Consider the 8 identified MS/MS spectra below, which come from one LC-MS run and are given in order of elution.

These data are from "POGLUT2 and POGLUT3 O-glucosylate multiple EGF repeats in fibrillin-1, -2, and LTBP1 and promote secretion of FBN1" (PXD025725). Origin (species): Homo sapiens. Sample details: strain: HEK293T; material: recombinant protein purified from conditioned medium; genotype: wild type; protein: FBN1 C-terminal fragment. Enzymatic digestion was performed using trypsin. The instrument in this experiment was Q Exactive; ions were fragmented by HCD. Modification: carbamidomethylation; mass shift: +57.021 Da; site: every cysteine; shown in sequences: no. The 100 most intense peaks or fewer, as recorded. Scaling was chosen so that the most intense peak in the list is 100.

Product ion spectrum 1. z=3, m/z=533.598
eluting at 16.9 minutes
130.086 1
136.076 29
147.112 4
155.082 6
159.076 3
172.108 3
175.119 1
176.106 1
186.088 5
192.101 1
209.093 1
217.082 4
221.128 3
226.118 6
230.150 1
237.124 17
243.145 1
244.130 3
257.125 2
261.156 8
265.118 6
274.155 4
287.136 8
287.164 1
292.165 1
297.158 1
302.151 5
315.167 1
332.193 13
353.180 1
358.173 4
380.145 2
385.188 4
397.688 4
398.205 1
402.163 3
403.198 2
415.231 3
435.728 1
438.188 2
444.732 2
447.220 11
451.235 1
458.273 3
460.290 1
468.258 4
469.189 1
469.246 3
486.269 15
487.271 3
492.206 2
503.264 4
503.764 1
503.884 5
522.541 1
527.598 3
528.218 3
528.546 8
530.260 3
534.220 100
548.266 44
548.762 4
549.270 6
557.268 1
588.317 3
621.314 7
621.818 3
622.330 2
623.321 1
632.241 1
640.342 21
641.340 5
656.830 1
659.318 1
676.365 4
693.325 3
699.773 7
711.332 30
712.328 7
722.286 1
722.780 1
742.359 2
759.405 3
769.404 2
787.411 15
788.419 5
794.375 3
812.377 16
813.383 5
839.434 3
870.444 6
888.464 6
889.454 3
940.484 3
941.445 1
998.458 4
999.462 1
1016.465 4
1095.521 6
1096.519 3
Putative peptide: KTGQAPGFTYTDANK [almost certain]
Formula: C70H107N19O24
Theoretical neutral mass: 1597.7736 Da
Share of listed intensity explained: 65%
Bonds covered: 12 of 14
Protein match: Cytochrome c (CYCS, P00004)
Precursor neutral mass: 1597.772 Da
Marked peaks:
y_1-NH3: 130.086
imm. Y: 136.076
y_1: 147.112
int. PG: 155.082
int. TG: 159.076
int. GQ: 186.088
int. TD: 217.082
int. APG: 226.118
b_2: 230.150
int. TY-CO: 237.124
y_2-H2O: 243.145
y_2-NH3: 244.130
int. GQA: 257.125
y_2: 261.156
int. TY: 265.118
int. TGQ: 287.136
b_6++: 292.165
int. QAP: 297.158
int. PGF: 302.151
y_3-NH3: 315.167
y_3: 332.193
int. TGQA: 358.173
int. YTD: 380.145
y_7-H2O++: 397.688
b_4-NH3: 398.205
int. TDAN: 402.163
int. PGFT: 403.198
b_4: 415.231
b_9-H2O++: 435.728
b_9++: 444.732
y_4: 447.220
a_5: 458.273
b_5-H2O: 468.258
b_5-NH3: 469.246
b_5: 486.269
b_5 iso1: 487.271
parent-H2O+++: 527.598
y_5-H2O: 530.260
y_5: 548.266
y_5 iso1: 549.270
y_10++: 557.268
b_7-H2O: 622.330
b_7-NH3: 623.321
b_7: 640.342
b_7 iso1: 641.340
y_6-H2O: 693.325
y_6: 711.332
b_8-H2O: 769.404
b_8: 787.411
b_8 iso1: 788.419
y_7-H2O: 794.375
y_7: 812.377
y_7 iso1: 813.383
b_9-H2O: 870.444
b_9: 888.464
y_8-H2O: 941.445
y_9-H2O: 998.458
y_9-H2O iso1: 999.462
y_9: 1016.465
y_10-H2O: 1095.521
y_10-H2O iso1: 1096.519

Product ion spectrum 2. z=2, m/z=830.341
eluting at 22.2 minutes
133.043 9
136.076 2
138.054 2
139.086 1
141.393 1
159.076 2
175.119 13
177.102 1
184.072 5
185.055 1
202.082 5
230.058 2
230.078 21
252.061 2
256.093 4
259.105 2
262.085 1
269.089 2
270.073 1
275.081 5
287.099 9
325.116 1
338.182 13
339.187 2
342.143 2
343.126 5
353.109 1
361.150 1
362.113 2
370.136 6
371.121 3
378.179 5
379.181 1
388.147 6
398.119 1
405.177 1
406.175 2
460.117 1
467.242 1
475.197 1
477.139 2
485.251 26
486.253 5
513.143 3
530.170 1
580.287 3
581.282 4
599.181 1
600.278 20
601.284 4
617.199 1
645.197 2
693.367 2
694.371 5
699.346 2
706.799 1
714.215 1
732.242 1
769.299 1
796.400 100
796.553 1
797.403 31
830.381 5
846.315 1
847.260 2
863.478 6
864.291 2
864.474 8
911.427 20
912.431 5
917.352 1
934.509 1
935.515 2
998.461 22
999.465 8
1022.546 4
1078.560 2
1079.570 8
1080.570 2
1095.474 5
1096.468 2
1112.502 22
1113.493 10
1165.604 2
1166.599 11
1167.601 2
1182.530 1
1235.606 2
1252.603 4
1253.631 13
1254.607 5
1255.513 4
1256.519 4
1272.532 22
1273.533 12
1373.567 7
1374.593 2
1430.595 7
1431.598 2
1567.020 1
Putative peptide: NDGTCNSDPVDFYR [almost certain]
Formula: C68H98N20O27S
Theoretical neutral mass: 1658.6631 Da
Share of listed intensity explained: 71%
Bonds covered: 12 of 13
Protein match: Slit homolog 2 protein (SLIT2, O94813)
Precursor neutral mass: 1658.667 Da
Marked peaks:
imm. C(cam): 133.043
imm. Y: 136.076
int. GT: 159.076
y_1: 175.119
a_2: 202.082
b_2: 230.078
a_3: 259.105
int. TC: 262.085
b_3-H2O: 269.089
b_3-NH3: 270.073
int. CN: 275.081
b_3: 287.099
y_2: 338.182
y_2 iso1: 339.187
int. CNS: 362.113
b_4-H2O: 370.136
b_4-NH3: 371.121
b_4: 388.147
y_3-H2O: 467.242
int. CNSD: 477.139
y_3: 485.251
y_3 iso1: 486.253
b_5-H2O: 530.170
y_4: 600.278
y_4 iso1: 601.284
b_6-NH3: 645.197
y_5: 699.346
y_12-H2O++: 706.799
y_6: 796.400
y_6 iso1: 797.403
b_8-NH3: 847.260
y_7: 911.427
y_7 iso1: 912.431
y_8: 998.461
y_8 iso1: 999.465
y_9-NH3: 1095.474
y_9: 1112.502
y_10-NH3: 1255.513
y_10-NH3 iso1: 1256.519
y_10: 1272.532
y_10 iso1: 1273.533
y_12: 1430.595
y_12 iso1: 1431.598

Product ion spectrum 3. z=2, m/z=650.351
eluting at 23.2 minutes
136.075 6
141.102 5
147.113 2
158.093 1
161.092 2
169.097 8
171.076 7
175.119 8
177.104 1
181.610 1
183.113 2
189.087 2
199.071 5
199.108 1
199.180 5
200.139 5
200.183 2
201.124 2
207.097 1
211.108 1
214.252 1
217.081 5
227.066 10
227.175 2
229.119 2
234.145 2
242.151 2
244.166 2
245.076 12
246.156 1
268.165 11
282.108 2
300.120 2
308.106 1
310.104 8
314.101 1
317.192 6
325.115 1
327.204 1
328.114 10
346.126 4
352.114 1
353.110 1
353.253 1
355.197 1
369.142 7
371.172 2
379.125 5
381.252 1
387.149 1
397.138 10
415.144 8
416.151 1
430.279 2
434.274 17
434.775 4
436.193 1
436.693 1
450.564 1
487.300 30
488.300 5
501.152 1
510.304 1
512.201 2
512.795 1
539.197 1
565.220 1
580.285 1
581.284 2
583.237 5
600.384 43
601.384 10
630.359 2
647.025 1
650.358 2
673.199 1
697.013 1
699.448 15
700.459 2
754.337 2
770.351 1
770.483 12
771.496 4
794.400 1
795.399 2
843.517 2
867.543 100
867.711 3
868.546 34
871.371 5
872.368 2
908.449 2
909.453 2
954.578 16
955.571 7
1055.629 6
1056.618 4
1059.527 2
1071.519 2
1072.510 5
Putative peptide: EDTSPAVLGLAAR [almost certain]
Formula: C55H94N16O20
Theoretical neutral mass: 1298.6830 Da
Share of listed intensity explained: 72%
Bonds covered: 11 of 12
Protein match: Nidogen-2 (NID2, Q14112)
Precursor neutral mass: 1298.687 Da
Marked peaks:
int. PA-CO: 141.102
y_1-NH3: 158.093
int. TS-CO: 161.092
int. PA: 169.097
int. TS-H2O: 171.076
y_1: 175.119
int. TS: 189.087
a_2: 217.081
b_2-H2O: 227.066
int. GLA: 242.151
b_2: 245.076
y_2: 246.156
int. PAV: 268.165
y_3: 317.192
b_3-H2O: 328.114
b_3: 346.126
int. SPAV: 355.197
int. PAVL: 381.252
b_4-H2O: 415.144
b_4-H2O iso1: 416.151
y_4: 430.279
y_9++: 434.274
y_9++ iso1: 434.775
y_5: 487.300
y_5 iso1: 488.300
b_5-H2O: 512.201
b_6-H2O: 583.237
y_6: 600.384
y_6 iso1: 601.384
y_7: 699.448
y_8: 770.483
b_8-H2O: 795.399
y_9: 867.543
y_9 iso1: 868.546
y_10: 954.578
y_11: 1055.629

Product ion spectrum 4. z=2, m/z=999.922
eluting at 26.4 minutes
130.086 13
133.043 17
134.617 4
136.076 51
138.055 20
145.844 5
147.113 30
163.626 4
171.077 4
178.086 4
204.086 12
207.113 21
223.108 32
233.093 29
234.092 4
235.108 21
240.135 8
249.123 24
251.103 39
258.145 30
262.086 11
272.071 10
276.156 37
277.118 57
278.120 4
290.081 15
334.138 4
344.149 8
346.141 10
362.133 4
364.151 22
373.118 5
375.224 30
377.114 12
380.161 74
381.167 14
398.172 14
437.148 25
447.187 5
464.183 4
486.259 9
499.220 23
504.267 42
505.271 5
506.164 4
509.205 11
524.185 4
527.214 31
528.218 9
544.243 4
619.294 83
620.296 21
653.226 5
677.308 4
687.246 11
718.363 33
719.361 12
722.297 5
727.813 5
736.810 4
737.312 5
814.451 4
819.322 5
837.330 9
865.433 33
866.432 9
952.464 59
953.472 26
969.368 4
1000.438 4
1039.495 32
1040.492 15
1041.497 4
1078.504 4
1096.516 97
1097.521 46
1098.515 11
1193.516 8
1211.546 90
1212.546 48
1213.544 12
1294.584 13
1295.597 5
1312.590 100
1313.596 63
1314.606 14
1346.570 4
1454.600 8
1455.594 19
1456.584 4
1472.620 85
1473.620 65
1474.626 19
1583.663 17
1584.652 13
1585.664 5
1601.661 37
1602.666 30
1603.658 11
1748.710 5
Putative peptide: YSFECTDGSSFVDEVEK [almost certain]
Formula: C86H123N19O34S
Theoretical neutral mass: 1997.8201 Da
Share of listed intensity explained: 92%
Bonds covered: 15 of 16
Protein match: Slit homolog 2 protein (SLIT2, O94813)
Precursor neutral mass: 1997.829 Da
Marked peaks:
y_1-NH3: 130.086
imm. C(cam): 133.043
imm. Y: 136.076
y_1: 147.113
int. SF-CO: 207.113
a_2: 223.108
b_2-H2O: 233.093
int. CT-CO: 234.092
int. SF: 235.108
int. FE-CO: 249.123
b_2: 251.103
y_2-H2O: 258.145
int. CT: 262.086
int. EC-H2O: 272.071
y_2: 276.156
int. FE: 277.118
int. FE iso1: 278.120
int. EC: 290.081
int. SFE-H2O: 346.141
int. SFE: 364.151
y_3: 375.224
int. CTD: 377.114
b_3-H2O: 380.161
b_3-H2O iso1: 381.167
b_3: 398.172
int. FEC: 437.148
y_4-H2O: 486.259
a_4: 499.220
y_4: 504.267
y_4 iso1: 505.271
b_4-H2O: 509.205
int. SFEC: 524.185
b_4: 527.214
b_4 iso1: 528.218
y_5: 619.294
y_5 iso1: 620.296
b_5: 687.246
y_6: 718.363
y_6 iso1: 719.361
y_13-H2O++: 727.813
y_13++: 736.810
y_13++ iso1: 737.312
y_7: 865.433
y_7 iso1: 866.432
y_8: 952.464
y_8 iso1: 953.472
y_9: 1039.495
y_9 iso1: 1040.492
y_9 iso2: 1041.497
y_10-H2O: 1078.504
y_10: 1096.516
y_10 iso1: 1097.521
y_10 iso2: 1098.515
y_11: 1211.546
y_11 iso1: 1212.546
y_11 iso2: 1213.544
y_12-H2O: 1294.584
y_12-H2O iso1: 1295.597
y_12: 1312.590
y_12 iso1: 1313.596
y_12 iso2: 1314.606
y_13-H2O: 1454.600
y_13-NH3: 1455.594
y_13: 1472.620
y_13 iso1: 1473.620
y_13 iso2: 1474.626
y_14-H2O: 1583.663
y_14: 1601.661
y_14 iso1: 1602.666
y_14 iso2: 1603.658

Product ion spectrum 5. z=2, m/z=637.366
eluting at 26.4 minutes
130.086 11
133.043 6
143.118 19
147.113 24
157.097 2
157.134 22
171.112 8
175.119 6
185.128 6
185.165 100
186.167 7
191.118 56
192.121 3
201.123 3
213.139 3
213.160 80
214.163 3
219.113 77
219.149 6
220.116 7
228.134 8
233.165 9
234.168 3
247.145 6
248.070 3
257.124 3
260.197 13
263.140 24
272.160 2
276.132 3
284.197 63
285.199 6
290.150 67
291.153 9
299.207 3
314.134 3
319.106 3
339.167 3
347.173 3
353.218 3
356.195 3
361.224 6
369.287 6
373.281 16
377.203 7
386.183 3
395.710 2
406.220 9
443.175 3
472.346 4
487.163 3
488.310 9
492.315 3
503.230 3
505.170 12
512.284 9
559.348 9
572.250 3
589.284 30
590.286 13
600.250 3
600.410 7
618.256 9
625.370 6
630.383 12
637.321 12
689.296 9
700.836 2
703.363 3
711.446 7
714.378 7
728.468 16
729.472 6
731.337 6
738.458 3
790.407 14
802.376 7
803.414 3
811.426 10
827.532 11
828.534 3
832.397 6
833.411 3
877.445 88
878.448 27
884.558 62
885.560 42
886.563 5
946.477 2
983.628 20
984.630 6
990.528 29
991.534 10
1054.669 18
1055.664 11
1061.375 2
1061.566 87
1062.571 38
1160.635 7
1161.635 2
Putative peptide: IVAISCAADILK [almost certain]
Formula: C56H100N14O17S
Theoretical neutral mass: 1272.7112 Da
Share of listed intensity explained: 50%
Bonds covered: 11 of 11
Protein match: Proteasome adapter and scaffold protein ECM29 (ECPAS, Q5VYK3)
Precursor neutral mass: 1272.717 Da
Marked peaks:
y_1-NH3: 130.086
imm. C(cam): 133.043
int. VA-CO: 143.118
y_1: 147.113
int. AI-CO: 157.134
int. VA: 171.112
int. AI: 185.128
a_2: 185.165
a_2 iso1: 186.167
int. IS: 201.123
b_2: 213.160
b_2 iso1: 214.163
int. SC: 248.070
y_2: 260.197
int. AIS: 272.160
b_3: 284.197
b_3 iso1: 285.199
int. SCA: 319.106
y_3: 373.281
y_7++: 395.710
y_4: 488.310
y_5: 559.348
y_6: 630.383
y_7: 790.407
y_8: 877.445
y_8 iso1: 878.448
y_9: 990.528
y_9 iso1: 991.534
y_10: 1061.566
y_10 iso1: 1062.571
y_11: 1160.635
y_11 iso1: 1161.635
Looks chimeric with: AFAVGVQQVLLK/2 at m/z 636.89, with b_2 219.113, b_3 290.150, y_5 600.410, y_6 728.468, y_7 827.532, y_8 884.558, y_9 983.628, y_10 1054.669

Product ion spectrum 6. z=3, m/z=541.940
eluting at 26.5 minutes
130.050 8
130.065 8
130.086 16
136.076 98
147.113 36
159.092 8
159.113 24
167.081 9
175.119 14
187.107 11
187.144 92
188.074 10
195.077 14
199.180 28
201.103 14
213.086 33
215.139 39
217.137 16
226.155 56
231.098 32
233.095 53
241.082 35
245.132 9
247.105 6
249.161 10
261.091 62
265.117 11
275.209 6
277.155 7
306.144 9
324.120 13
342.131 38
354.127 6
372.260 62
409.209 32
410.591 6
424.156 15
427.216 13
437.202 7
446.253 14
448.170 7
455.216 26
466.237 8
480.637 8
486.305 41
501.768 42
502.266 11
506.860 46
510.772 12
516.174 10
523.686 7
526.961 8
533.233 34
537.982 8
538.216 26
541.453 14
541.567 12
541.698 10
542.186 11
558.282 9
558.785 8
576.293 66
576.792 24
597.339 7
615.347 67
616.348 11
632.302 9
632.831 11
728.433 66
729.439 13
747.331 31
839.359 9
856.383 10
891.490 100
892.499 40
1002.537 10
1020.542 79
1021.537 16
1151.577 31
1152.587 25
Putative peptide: EETLMEYLENPKK [highly likely]
Formula: C71H114N16O25S
Theoretical neutral mass: 1622.7862 Da
Share of listed intensity explained: 71%
Bonds covered: 10 of 12
Precursor neutral mass: 1622.798 Da
Marked peaks:
y_1-NH3: 130.086
imm. Y: 136.076
y_1: 147.113
int. TL-CO: 187.144
int. TL: 215.139
int. LM-CO: 217.137
int. PK: 226.155
a_2: 231.098
int. ME-CO: 233.095
b_2-H2O: 241.082
int. LM: 245.132
int. YL-CO: 249.161
int. ME: 261.091
y_2: 275.209
int. YL: 277.155
b_3-H2O: 342.131
y_3: 372.260
int. MEY: 424.156
y_7++: 446.253
b_4-H2O: 455.216
y_4: 486.305
y_8-H2O++: 501.768
y_8-H2O++ iso1: 502.266
y_8++: 510.772
y_9++: 576.293
y_9++ iso1: 576.792
y_5-H2O: 597.339
y_5: 615.347
y_5 iso1: 616.348
y_10++: 632.831
y_6: 728.433
y_6 iso1: 729.439
y_7: 891.490
y_7 iso1: 892.499
y_8-H2O: 1002.537
y_8: 1020.542
y_8 iso1: 1021.537
y_9: 1151.577
y_9 iso1: 1152.587

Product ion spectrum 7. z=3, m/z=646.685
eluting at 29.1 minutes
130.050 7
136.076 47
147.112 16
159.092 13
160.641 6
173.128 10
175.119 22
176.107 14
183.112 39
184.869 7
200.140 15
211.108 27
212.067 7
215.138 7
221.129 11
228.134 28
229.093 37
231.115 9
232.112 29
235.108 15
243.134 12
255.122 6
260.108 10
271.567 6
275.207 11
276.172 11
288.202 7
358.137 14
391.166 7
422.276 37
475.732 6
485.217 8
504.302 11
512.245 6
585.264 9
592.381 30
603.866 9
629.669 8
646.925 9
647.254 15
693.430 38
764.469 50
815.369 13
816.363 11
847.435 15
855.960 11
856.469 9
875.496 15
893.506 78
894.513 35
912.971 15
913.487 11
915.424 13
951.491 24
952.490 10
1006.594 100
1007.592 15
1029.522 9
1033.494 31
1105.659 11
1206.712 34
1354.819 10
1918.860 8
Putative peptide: LNNNEFTVLEATGIFKK [almost certain]
Formula: C88H140N22O27
Theoretical neutral mass: 1937.0258 Da
Share of listed intensity explained: 61%
Bonds covered: 13 of 16
Protein match: Slit homolog 2 protein (SLIT2, O94813)
Precursor neutral mass: 1937.033 Da
Marked peaks:
y_1: 147.112
a_2: 200.140
b_2-NH3: 211.108
int. LE-CO: 215.138
b_2: 228.134
int. NN: 229.093
int. LE: 243.134
y_2: 275.207
int. FK: 276.172
int. NNE: 358.137
y_3: 422.276
b_5: 585.264
y_5: 592.381
y_11++: 603.866
y_6: 693.430
y_7: 764.469
b_7-H2O: 815.369
y_15-NH3++: 847.435
y_15++: 855.960
y_8-H2O: 875.496
y_8: 893.506
y_8 iso1: 894.513
y_16++: 912.971
b_8-NH3: 915.424
y_9: 1006.594
y_9 iso1: 1007.592
y_10: 1105.659
y_11: 1206.712

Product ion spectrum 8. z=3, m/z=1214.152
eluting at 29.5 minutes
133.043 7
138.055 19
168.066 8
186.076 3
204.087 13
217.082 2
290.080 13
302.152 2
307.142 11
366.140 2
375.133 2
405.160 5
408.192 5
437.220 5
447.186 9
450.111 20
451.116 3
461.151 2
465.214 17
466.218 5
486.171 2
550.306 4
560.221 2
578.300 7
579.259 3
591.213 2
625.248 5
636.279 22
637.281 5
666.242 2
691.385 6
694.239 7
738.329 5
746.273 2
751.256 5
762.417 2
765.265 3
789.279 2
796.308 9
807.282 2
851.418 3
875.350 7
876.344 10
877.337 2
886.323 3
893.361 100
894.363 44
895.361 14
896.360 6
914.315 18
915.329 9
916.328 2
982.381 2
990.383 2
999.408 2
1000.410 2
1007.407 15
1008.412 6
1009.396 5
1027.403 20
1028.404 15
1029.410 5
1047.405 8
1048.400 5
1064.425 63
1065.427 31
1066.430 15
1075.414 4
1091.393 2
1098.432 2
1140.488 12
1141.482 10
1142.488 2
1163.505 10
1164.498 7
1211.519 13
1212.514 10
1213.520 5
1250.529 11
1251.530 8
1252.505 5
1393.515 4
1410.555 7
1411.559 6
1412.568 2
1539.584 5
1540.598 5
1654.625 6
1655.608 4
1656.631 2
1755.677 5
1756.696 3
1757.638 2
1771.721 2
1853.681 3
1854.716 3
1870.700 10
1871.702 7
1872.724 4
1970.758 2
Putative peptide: CECPFGYILAGNECVDTDECSVGNPCGNGTCK [almost certain]
Formula: C145H222N42O56S6
Theoretical neutral mass: 3639.4139 Da
Share of listed intensity explained: 83%
Bonds covered: 24 of 31
Protein match: Fibrillin-1 (FBN1, P35555)
Precursor neutral mass: 3639.434 Da
Marked peaks:
a_1: 133.043
int. DT: 217.082
b_2: 290.080
int. PFG: 302.152
y_2: 307.142
int. CVD: 375.133
int. CPF: 405.160
y_3: 408.192
y_8++: 447.186
b_3: 450.111
b_3 iso1: 451.116
int. DTDE: 461.151
y_4: 465.214
y_4 iso1: 466.218
int. PFGYI: 578.300
y_5: 579.259
y_6: 636.279
y_6 iso1: 637.281
a_5: 666.242
int. PFGYIL: 691.385
b_5: 694.239
b_6: 751.256
y_7: 796.308
y_8-H2O: 875.350
y_8-NH3: 876.344
a_7: 886.323
y_8: 893.361
y_8 iso1: 894.363
y_8 iso2: 895.361
y_8 iso3: 896.360
b_7: 914.315
y_9-NH3: 990.383
a_8: 999.408
a_8 iso1: 1000.410
y_9: 1007.407
y_9 iso1: 1008.412
b_8-H2O: 1009.396
b_8: 1027.403
b_8 iso1: 1028.404
b_8 iso2: 1029.410
y_10-NH3: 1047.405
y_10-NH3 iso1: 1048.400
y_10: 1064.425
y_10 iso1: 1065.427
y_10 iso2: 1066.430
b_9: 1140.488
b_9 iso1: 1141.482
b_9 iso2: 1142.488
y_11: 1163.505
b_10: 1211.519
b_10 iso1: 1212.514
b_10 iso2: 1213.520
y_12: 1250.529
y_12 iso1: 1251.530
y_13: 1410.555
y_13 iso1: 1411.559
y_13 iso2: 1412.568
y_14: 1539.584
y_14 iso1: 1540.598
y_15: 1654.625
y_16: 1755.677
y_17-NH3: 1853.681
y_17: 1870.700
y_17 iso1: 1871.702